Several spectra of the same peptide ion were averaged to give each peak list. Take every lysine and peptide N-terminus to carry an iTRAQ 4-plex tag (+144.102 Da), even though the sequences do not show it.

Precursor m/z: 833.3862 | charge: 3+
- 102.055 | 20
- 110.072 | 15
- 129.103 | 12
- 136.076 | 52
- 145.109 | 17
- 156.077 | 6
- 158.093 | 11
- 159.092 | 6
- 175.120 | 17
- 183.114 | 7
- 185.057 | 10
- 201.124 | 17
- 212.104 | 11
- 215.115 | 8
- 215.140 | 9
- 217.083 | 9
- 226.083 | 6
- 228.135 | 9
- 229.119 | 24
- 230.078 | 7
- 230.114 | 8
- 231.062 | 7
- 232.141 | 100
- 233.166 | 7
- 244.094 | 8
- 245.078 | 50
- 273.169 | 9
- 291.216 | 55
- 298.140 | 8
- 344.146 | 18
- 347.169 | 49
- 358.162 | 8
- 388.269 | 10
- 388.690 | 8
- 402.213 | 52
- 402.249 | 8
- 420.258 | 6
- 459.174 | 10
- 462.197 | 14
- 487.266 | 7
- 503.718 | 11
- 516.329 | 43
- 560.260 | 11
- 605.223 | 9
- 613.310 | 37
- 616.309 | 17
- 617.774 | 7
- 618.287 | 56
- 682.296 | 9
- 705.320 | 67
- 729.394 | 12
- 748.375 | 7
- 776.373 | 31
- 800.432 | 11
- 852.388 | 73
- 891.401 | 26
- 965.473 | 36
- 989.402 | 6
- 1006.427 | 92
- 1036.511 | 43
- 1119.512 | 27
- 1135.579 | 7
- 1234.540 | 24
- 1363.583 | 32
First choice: QEPNYDDIDEVALFSGVDDGR
P(correct): 99%
Alternatives: none
Modifications: only the fixed ones
Formula: C104[13C]3H160N27[15N]O41
Calculated monoisotopic mass: 2497.1367 Da
Order not shown by the fragments: P3-N4, G16-V17
Fragment matches:
- y2, 232.141
- b7, 1006.427
- y8, 852.388
- y7, 705.320
- y6, 618.287
- imm(Y), 136.076
- b2, 402.213
- internal DE, 245.078
- y3, 347.169
- y10, 1036.511
- b4, 613.310
- y9, 965.473
- b10, 1363.583
- b5, 776.373
- b8, 1119.512
- b6, 891.401
- b9, 1234.540
- internal DI, 229.119
- imm(E), 102.055
- internal DDI, 344.146
- internal DI-28, 201.124
- y1, 175.120
- tag ion, 145.109
- y4, 462.197
- internal PN, 212.104
- y1-17, 158.093
- internal DDID, 459.174
- b1, 273.169
- internal DE-28, 217.083
- internal PNYDD, 605.223
- internal IDE, 358.162
- y2-17, 215.115
- internal DD, 231.062
- y11, 1135.579
- a5, 748.375
- b7-17, 989.402

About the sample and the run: Species of origin: Plasmodium falciparum. Fragmentation | HCD.